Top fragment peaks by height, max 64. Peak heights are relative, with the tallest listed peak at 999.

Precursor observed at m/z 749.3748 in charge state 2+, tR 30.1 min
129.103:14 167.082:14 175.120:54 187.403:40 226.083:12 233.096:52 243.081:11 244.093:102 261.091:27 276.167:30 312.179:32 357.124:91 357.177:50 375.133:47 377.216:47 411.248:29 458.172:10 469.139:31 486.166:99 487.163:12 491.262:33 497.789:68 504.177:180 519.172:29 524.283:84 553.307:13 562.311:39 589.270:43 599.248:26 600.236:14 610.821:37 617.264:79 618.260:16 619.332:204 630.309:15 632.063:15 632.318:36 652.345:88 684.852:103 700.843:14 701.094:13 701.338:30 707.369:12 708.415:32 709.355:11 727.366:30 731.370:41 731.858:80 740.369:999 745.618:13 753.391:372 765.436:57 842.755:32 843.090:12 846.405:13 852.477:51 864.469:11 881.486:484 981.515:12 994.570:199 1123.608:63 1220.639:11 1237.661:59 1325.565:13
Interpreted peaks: y1 at 175.120 | y2 at 276.167 | y3 at 377.216 | y4 at 524.283 | y5 at 652.345 | y6 at 753.391 | y7 at 881.486 | y8 at 994.570 | y8 2+ at 497.789 | y9 at 1123.608 | y9 2+ at 562.311 | y10 at 1237.661 | y10 2+ at 619.332 | y11 2+ at 684.852 | b2 at 261.091 | b3 at 375.133 | b4 at 504.177 | b5 at 617.264 | b7 at 846.405 | y9-H2O 2+ at 553.307 | y10-NH3 at 1220.639 | y10-NH3 2+ at 610.821 | b2-H2O at 243.081 | b3-H2O at 357.124 | b4-H2O at 486.166 | b5-H2O at 599.248 | b5-NH3 at 600.236 | a2 at 233.096 | a5 at 589.270 | p-H2O 2+ at 740.369 | internal-NE-H2O at 226.083 | internal-NE at 244.093 | internal-NEI at 357.177
Candidate: EMNEIKTQFTTR
Probability correct: 99%
PTMs: none
Calculated monoisotopic mass: 1496.7293 Da
Precursor mass error: +3.8 ppm
Share of listed intensity explained: 83%
Protein match: WD repeat-containing protein 20 (WDR20, Q8TBZ3)
Location: 9-20
Neutral mass: 1496.735 Da
Stretches of unproven order: none

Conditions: Organism: Homo sapiens. The protease here was trypsin. Fragmentation type: HCD.